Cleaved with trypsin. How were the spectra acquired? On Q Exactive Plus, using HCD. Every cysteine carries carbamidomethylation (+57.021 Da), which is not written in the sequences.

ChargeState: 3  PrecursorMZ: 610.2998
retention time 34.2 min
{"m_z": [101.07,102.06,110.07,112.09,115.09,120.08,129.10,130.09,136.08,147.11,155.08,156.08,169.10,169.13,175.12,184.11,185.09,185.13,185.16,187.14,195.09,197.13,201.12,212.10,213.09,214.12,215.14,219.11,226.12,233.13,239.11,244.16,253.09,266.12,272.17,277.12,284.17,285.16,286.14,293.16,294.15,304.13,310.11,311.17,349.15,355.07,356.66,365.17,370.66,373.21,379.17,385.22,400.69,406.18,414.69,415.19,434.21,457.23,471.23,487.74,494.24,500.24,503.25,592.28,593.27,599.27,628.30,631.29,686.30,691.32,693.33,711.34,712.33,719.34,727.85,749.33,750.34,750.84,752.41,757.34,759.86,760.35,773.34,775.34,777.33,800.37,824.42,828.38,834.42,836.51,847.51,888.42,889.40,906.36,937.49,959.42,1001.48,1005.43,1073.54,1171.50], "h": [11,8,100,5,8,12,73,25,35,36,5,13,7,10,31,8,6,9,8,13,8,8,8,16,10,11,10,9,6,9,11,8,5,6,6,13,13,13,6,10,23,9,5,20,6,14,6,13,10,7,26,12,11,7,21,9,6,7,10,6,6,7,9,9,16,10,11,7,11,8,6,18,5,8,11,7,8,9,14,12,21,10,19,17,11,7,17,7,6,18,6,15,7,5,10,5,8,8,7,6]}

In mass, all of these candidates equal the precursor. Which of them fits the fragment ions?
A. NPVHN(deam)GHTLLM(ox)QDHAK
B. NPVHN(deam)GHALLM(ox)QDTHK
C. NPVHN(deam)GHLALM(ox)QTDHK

Answer: B (NPVHN(deam)GHALLM(ox)QDTHK). b and y ions that find a matching peak: 7 for A, 16 for B and 13 for C.

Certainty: 0.95
Annotation: 101.07 is imm Q | 110.07 is imm H | 129.10 is y1-H2O | 130.09 is y1-NH3 | 147.11 is y1 | 184.11 is a2 | 212.10 is b2 | 266.12 is internal GHA | 284.17 is y2 | 293.16 is b3-H2O | 294.15 is b3-NH3 | 311.17 is b3 | 370.66 is b7-NH3++ | 379.17 is b7++ | 385.22 is y3 | 406.18 is b8-NH3++ | 414.69 is b8++ | 471.23 is b9++ | 500.24 is y4 | 592.28 is b11-H2O++ | 628.30 is y5 | 691.32 is y12++ | 711.34 is y6-CH4SO | 757.34 is b7 | 759.86 is y13++ | 775.34 is y6 | 824.42 is y7-CH4SO | 828.38 is b8 | 888.42 is y7